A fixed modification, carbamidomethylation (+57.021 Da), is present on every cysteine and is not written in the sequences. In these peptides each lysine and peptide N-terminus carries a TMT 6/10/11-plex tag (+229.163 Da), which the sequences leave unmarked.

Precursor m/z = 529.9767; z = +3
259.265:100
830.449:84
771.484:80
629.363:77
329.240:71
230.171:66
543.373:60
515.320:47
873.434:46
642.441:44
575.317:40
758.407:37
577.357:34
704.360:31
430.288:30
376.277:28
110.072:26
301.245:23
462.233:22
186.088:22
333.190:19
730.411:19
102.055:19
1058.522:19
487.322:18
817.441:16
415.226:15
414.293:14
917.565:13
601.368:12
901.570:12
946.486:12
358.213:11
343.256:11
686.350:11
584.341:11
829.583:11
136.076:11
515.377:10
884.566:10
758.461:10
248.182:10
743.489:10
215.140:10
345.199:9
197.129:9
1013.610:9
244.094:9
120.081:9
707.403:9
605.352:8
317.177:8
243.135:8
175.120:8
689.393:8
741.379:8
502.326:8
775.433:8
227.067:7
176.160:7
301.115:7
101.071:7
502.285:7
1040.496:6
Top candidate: LSLVELELETGR (very strong, 99%)
Mods: only the fixed ones
Formula: C67[13C]4H123N16[15N]O23
Monoisotopic mass: 1586.9082 Da
Share of listed intensity explained: 35%
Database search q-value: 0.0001
Protein's organism: Bacillus subtilis
Order not shown by the fragments: T10-G11
Fragment matches:
259.265:100 ?
830.449:84 ?
771.484:80 b(5)+
629.363:77 ?
329.240:71 ?
230.171:66 intact tag
543.373:60 b(3)+
515.320:47 ?
873.434:46 ?
642.441:44 b(4)+
575.317:40 y(5)+
758.407:37 ?
577.357:34 ?
704.360:31 y(6)+
430.288:30 b(2)+
376.277:28 ?
110.072:26 ?
301.245:23 ?
462.233:22 y(4)+
186.088:22 ?
333.190:19 y(3)+
730.411:19 ?
102.055:19 Imm-E
1058.522:19 ?
487.322:18 ?
817.441:16 y(7)+
415.226:15 ?
414.293:14 ?
917.565:13 ?
601.368:12 ?
901.570:12 ?
946.486:12 y(8)+
358.213:11 ?
343.256:11 b(1)+
686.350:11 y(6)-H2O+
584.341:11 ?
829.583:11 ?
136.076:11 ?
515.377:10 a(3)+
884.566:10 b(6)+
758.461:10 ?
248.182:10 ?
743.489:10 a(5)+
215.140:10 ?
345.199:9 ?
197.129:9 ?
1013.610:9 b(7)+
244.094:9 ?
120.081:9 ?
707.403:9 ?
605.352:8 ?
317.177:8 ?
243.135:8 ?
175.120:8 y(1)+
689.393:8 ?
741.379:8 ?
502.326:8 ?
775.433:8 ?
227.067:7 ?
176.160:7 ?
301.115:7 ?
101.071:7 ?
502.285:7 ?
1040.496:6 ?

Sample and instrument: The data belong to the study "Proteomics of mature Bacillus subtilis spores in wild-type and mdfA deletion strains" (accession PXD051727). Organism of origin: Bacillus subtilis PY79. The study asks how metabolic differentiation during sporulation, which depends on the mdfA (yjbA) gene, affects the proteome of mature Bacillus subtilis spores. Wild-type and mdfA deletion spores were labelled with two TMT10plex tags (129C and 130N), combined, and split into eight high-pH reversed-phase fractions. Conditions of this sample: strain: PY79; material: mature spores; extract: high pH reversed-phase peptide fraction; fraction: 4. Digest: trypsin. These spectra were measured on Orbitrap Fusion.